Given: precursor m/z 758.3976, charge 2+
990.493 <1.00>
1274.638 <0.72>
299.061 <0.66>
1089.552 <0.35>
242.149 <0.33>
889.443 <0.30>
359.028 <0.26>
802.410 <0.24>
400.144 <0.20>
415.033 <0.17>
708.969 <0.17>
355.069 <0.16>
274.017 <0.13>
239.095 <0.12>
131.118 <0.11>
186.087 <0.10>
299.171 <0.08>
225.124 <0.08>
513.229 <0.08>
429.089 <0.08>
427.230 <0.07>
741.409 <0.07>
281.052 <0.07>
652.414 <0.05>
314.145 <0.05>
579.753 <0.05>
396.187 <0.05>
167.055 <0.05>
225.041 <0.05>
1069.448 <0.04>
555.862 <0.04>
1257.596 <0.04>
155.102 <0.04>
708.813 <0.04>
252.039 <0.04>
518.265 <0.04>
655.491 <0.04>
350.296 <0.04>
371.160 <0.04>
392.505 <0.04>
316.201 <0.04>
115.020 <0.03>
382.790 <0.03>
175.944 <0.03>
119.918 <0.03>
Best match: IQGQVTSGANSVAQR (prob. 90%)
Elemental formula: C61H106N22O23
Calculated monoisotopic mass: 1514.7801 Da
Matched intensity: 52%
Measured neutral mass: 1514.781 Da
Labelled peaks: internal QG (186.09); b2-17 (225.12); b2 (242.15); b3 (299.17); internal QGQ (314.15); b4 (427.23); y8 (802.41); y9 (889.44); y10 (990.49); y11 (1089.55); y13-17 (1257.60); y13 (1274.64)

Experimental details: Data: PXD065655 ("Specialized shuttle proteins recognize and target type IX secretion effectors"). The material is from Flavobacterium johnsoniae. Sample details: strain: CJ1827 (streptomycin-resistant derivative of ATCC 17061); material: cell lysate; medium: Casitone Yeast Extract (CYE); extract: anti-GFP co-immunoprecipitation after DSSO cross-linking. Proteins were cut into peptides with trypsin. Spectrometer: Q Exactive Plus. Charge deconvolution was applied to those fragments whose charge was readable.